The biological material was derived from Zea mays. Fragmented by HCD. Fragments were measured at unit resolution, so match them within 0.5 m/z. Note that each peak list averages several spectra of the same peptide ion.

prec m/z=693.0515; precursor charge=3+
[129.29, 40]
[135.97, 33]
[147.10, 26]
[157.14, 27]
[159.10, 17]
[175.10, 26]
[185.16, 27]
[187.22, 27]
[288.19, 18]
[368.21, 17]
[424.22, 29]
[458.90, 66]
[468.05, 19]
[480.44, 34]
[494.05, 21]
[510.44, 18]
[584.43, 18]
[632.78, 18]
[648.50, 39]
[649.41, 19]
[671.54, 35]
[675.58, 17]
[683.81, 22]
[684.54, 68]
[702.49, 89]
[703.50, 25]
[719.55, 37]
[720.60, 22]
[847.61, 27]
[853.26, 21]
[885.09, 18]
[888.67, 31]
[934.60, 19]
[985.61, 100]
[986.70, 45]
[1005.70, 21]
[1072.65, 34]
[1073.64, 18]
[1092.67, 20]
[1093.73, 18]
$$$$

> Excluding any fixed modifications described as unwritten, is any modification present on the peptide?
No, none to report.

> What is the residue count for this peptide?
The peptide has 20 residues.

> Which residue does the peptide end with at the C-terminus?
R = arginine.

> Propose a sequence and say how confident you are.
RPIIPAAQSASPSVPSTELR
Est. probability: 0.99

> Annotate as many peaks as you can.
[(129.29, "a1"), (157.14, "y1-H2O"), (175.10, "y1"), (288.19, "y2"), (424.22, "b8 2+"), (468.05, "b9 2+"), (480.44, "b4"), (648.50, "b6"), (649.41, "b6 isotope"), (702.49, "y6"), (703.50, "y6 isotope"), (719.55, "b7"), (720.60, "b7 isotope"), (847.61, "b8"), (888.67, "y8"), (934.60, "b9"), (985.61, "y9"), (986.70, "y9 isotope"), (1005.70, "b10"), (1072.65, "y10"), (1073.64, "y10 isotope"), (1092.67, "b11")]